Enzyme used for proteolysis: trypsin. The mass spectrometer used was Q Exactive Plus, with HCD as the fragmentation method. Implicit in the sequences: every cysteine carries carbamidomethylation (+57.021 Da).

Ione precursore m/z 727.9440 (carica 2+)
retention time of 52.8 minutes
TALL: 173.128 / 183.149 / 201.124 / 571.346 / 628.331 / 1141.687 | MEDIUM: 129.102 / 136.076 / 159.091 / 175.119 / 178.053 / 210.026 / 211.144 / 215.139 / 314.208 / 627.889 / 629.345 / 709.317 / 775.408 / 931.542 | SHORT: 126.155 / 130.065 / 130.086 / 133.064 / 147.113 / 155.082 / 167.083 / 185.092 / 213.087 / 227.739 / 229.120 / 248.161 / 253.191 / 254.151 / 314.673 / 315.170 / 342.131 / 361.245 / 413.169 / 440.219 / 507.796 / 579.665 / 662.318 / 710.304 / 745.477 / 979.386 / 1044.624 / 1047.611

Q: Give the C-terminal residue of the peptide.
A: Lysine, i.e. K.

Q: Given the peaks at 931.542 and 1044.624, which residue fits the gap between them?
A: gap=113.082; residue=leucine or isoleucine (L/I); residue mass=113.084

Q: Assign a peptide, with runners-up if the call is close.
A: SLLPIADGITLITK (99%)

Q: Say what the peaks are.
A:
m/z 129.102: y1-H2O
m/z 130.086: y1-NH3
m/z 147.113: y1
m/z 173.128: a2
m/z 183.149: int(LP-CO)
m/z 201.124: b2
m/z 211.144: int(LP)
m/z 215.139: int(IT)
m/z 248.161: y2
m/z 314.208: b3
m/z 361.245: y3
m/z 571.346: y11²⁺
m/z 627.889: y12²⁺
m/z 745.477: y7
m/z 931.542: y9
m/z 1044.624: y10
m/z 1141.687: y11

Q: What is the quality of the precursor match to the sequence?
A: By calculation the m/z is 727.9451, which means an error of -1.5 ppm.

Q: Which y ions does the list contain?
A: y1, y2, y3, y7, y9, y10, y11 and y12.